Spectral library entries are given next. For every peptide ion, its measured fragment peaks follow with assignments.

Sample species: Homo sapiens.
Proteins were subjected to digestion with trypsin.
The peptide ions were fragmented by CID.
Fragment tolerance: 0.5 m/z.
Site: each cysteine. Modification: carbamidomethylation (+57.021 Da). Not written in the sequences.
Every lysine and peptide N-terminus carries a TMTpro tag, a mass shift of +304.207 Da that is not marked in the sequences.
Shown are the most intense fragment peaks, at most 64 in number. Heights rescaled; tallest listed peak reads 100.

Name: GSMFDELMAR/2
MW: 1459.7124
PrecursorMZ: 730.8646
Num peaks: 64
449.47 5 b2
451.47 6
490.41 24 y4
514.97 4
542.97 10
580.44 16 b3
599.72 5
605.55 5
609.83 4
619.48 100 y5
620.60 9 y5 iso1
653.07 6
657.45 10
659.56 13
669.71 5
682.32 6
698.31 8
699.55 8 a4
701.72 5
704.31 8
707.56 7
709.92 17
710.67 12
713.14 10
714.97 18
716.33 9
718.83 6
720.15 5
722.11 28 p-18(2+)
764.24 5
783.04 4
787.00 7
791.78 6
814.56 6 a5
824.00 4
837.17 5
838.22 4
842.61 87 b5
843.67 8 b5 iso1
857.65 5
864.72 5
870.65 6
875.91 8
876.71 6
881.59 8 y7
915.75 7
971.64 38 b6
988.91 18
1012.72 7 y8
1084.80 21 b7
1099.70 5 y9
1215.83 11 b8
1231.82 10
1282.83 4
1286.86 13 b9
1299.86 31
1300.90 46
1301.86 15
1302.82 10
1303.88 29
1304.90 47
1305.92 55
1306.87 24
1307.84 6
Probability correct: 0.99